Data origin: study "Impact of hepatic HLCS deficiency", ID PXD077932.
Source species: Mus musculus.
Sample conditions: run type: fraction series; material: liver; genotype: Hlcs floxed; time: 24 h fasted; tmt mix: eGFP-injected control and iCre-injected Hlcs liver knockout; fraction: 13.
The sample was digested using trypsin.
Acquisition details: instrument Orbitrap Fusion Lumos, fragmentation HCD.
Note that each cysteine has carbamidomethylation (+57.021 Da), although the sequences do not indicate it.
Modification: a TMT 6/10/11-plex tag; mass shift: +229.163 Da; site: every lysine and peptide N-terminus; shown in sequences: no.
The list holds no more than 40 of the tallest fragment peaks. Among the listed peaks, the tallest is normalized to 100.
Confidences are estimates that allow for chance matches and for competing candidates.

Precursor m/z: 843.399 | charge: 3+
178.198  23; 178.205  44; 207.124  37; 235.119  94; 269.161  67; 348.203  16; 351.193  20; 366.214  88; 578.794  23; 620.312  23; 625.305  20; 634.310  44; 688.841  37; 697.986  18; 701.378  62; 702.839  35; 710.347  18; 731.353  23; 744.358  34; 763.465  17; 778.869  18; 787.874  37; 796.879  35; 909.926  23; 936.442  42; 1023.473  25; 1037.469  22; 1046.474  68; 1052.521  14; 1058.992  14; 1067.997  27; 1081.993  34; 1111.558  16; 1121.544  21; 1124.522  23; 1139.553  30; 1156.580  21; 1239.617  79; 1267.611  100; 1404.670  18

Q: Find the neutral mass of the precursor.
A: 2527.175 Da. Working: subtract the proton mass 1.00728 from the m/z, then multiply by 3.

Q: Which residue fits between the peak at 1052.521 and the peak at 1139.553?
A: Between the peaks lies a gap of 87.032, matching serine (S), for which the residue mass is 87.032.

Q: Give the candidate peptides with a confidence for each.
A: RAEDSYTSQHTSPESEGAPHL (confidence 99%)

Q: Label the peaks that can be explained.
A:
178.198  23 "none"; 178.205  44 "none"; 207.124  37 "internal PH-CO"; 235.119  94 "internal PH"; 269.161  67 "y2"; 348.203  16 "y3-H2O"; 351.193  20 "b4(2+)"; 366.214  88 "y3"; 578.794  23 "none"; 620.312  23 "none"; 625.305  20 "b9-H2O(2+)"; 634.310  44 "b9(2+)"; 688.841  37 "none"; 697.986  18 "none"; 701.378  62 "b4"; 702.839  35 "b10(2+)"; 710.347  18 "y7"; 731.353  23 "none"; 744.358  34 "b11-H2O(2+)"; 763.465  17 "none"; 778.869  18 "none"; 787.874  37 "b12-H2O(2+)"; 796.879  35 "b12(2+)"; 909.926  23 "b14(2+)"; 936.442  42 "y9"; 1023.473  25 "y10"; 1037.469  22 "b17-H2O(2+)"; 1046.474  68 "b17(2+)"; 1052.521  14 "b7"; 1058.992  14 "none"; 1067.997  27 "none"; 1081.993  34 "b18(2+)"; 1111.558  16 "a8"; 1121.544  21 "b8-H2O"; 1124.522  23 "y11"; 1139.553  30 "b8"; 1156.580  21 "none"; 1239.617  79 "a9"; 1267.611  100 "b9"; 1404.670  18 "b10"